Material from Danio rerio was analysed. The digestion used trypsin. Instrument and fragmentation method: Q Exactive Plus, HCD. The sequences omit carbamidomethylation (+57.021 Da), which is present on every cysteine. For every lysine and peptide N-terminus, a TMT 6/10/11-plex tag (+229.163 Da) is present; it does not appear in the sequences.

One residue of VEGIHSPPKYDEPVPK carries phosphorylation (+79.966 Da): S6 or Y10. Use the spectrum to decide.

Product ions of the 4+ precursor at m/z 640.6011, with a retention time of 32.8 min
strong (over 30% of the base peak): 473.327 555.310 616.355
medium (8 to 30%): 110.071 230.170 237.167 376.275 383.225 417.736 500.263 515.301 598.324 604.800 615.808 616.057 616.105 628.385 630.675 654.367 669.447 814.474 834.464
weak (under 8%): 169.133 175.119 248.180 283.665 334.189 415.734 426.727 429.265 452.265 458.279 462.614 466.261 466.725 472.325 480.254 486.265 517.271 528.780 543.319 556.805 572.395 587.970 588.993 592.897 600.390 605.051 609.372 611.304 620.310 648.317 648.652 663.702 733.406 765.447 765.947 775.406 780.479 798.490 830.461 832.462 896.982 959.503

VEGIHS[Phospho]PPKYDEPVPK, modified at S6. What is seen for b6²⁺ at 466.725, y9²⁺ at 765.947 and y10²⁺ at 814.474 fits S6 and does not fit Y10.

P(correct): 99%
Identified fragments: 110.071: immonium H, 230.170: cleaved tag, 237.167: y2²⁺, 376.275: y1, 383.225: b5²⁺, 417.736: b6-H3PO4²⁺, 458.279: b2, 466.261: b7-H3PO4²⁺, 466.725: b6²⁺, 473.327: y2, 515.301: b3, 543.319: y10³⁺, 572.395: y3, 587.970: b11³⁺, 600.390: a4, 616.105: parent-H3PO4⁴⁺, 616.355: parent-H3PO4⁴⁺ isotope, 628.385: b4, 669.447: y4, 733.406: b9-H2O²⁺, 765.447: b5, 765.947: y9²⁺, 780.479: y5-H2O, 798.490: y5, 814.474: y10²⁺, 830.461: PPKYD internal, 832.462: b11-H3PO4²⁺, 834.464: b6-H3PO4, 896.982: b12-H3PO4²⁺, 959.503: PPKYDE internal